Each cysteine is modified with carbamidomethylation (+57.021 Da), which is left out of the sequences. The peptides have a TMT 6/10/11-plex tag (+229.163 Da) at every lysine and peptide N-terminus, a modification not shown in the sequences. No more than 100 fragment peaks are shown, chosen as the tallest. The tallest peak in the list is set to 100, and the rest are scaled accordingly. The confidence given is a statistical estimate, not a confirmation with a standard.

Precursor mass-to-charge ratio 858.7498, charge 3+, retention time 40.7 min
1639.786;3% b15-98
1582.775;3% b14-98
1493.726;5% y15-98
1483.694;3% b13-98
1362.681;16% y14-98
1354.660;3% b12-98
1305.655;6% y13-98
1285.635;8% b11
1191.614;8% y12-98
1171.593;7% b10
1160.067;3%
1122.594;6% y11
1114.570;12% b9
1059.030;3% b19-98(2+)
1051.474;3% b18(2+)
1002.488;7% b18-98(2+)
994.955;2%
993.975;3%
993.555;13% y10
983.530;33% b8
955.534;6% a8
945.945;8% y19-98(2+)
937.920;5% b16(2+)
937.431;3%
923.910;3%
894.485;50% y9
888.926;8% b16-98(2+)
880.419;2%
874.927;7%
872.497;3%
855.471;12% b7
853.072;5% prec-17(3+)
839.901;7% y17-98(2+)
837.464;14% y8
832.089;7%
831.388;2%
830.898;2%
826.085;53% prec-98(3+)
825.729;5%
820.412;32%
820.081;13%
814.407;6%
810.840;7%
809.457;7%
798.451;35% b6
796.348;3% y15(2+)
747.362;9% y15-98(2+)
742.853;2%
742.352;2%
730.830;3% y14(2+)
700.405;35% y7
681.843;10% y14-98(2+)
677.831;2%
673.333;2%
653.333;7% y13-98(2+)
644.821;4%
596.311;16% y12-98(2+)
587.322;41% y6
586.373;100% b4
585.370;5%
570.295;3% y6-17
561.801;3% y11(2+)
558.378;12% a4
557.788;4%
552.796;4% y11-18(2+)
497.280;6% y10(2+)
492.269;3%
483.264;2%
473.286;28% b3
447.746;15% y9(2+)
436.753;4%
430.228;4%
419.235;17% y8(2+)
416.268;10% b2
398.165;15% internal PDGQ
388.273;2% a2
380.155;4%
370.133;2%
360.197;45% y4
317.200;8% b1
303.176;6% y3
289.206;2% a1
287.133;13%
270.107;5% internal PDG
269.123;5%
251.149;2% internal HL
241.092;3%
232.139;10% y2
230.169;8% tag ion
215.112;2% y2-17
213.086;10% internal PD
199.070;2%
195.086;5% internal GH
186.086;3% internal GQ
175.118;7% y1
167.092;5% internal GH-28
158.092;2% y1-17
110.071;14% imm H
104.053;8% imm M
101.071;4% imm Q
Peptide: SVGLPDGQMGNS(ph)EVGHLNIGAGR 99%
PTMs: phosphorylation on S12 | Monoisotopic mass: 2573.2260 Da | Error: +0.6 ppm | Explained intensity: 83% | Bond coverage: 21 of 22 | From protein: 2,3-bisphosphoglycerate-independent phosphoglycerate mutase (gpmI, Q97L53) | Residues: 51-73 | Taxon: Clostridium acetobutylicum | Observed mass: 2573.228 Da | Order taken from the database: P5-D6

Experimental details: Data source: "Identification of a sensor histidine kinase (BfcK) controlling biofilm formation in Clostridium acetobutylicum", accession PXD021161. The biological source of the sample is Clostridium acetobutylicum. Cells ground in liquid nitrogen, lysed in urea, trypsin digested, TMT labelled, high-pH reverse-phase fractionation, IMAC phosphopeptide enrichment, LC-MS/MS on Q Exactive. Conditions of this sample: medium: P2 fermentation medium. Proteolysis: trypsin. Tandem mass spectra were obtained on Q Exactive by means of HCD fragmentation.